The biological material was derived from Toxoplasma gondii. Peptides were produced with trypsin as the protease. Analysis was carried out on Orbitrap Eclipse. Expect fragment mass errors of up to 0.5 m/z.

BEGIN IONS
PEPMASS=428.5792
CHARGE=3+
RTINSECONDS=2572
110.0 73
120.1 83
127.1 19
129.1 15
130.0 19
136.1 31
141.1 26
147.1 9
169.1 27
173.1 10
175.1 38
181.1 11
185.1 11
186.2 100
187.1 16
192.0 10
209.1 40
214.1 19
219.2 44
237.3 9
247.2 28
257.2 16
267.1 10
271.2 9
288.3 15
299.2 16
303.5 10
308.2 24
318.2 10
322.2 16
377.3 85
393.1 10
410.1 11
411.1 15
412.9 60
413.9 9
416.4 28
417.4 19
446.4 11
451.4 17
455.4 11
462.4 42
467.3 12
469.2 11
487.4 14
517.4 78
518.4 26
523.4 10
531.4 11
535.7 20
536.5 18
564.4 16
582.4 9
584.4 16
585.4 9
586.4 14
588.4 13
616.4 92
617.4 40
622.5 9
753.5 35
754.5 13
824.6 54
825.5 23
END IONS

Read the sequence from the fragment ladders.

Precursor m/z = 428.5792, charge = 3+, neutral mass = 1282.716 Da.

y series, reading in from the C-terminus, initial value water plus a proton (19.018):
y1 175.1: +156.1 = R
y2 288.3: +113.2 = L/I
y3 416.4: +128.1 = K/Q
y4 517.4: +101.0 = T
y5 616.4: +99.0 = V
y6 753.5: +137.1 = H
y7 824.6: +71.1 = A
Beyond the last y ion, up to the whole peptide (MH+): 459.1 = an unread stretch

b ladder from the N-terminus, baseline proton = 1.007:
b2 214.1: +213.1 = possibly G + R, or N + V
b(n) 531.4: +317.3 = possibly M + W

From b 214.1, y 824.6 and the neutral mass: 246.0 = possibly D + M, or F + V, or M(+15.99) + V

So far the sequence reads [213.1][246.0]AHVT(K/Q)LR, with masses in place of the unread parts. L stands for leucine or isoleucine, which have the same mass.

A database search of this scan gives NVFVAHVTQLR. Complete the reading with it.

213.1 Da is NV, whose residues add up to 213.111.
246.0 Da is FV, whose residues add up to 246.137.
The whole peptide comes to 1282.715 Da, against 1282.716 measured.

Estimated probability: 0.99
Ions assigned:
| m/z | ion |
|---|---|
| 110.0 | imm(H) |
| 120.1 | imm(F) |
| 175.1 | y1 |
| 186.2 | a2 |
| 214.1 | b2 |
| 271.2 | y2-17 |
| 288.3 | y2 |
| 377.3 | y6^2 |
| 412.9 | y7^2 |
| 416.4 | y3 |
| 462.4 | y8^2 |
| 517.4 | y4 |
| 518.4 | y4+i |
| 531.4 | b5 |
| 616.4 | y5 |
| 617.4 | y5+i |
| 753.5 | y6 |
| 754.5 | y6+i |
| 824.6 | y7 |
| 825.5 | y7+i |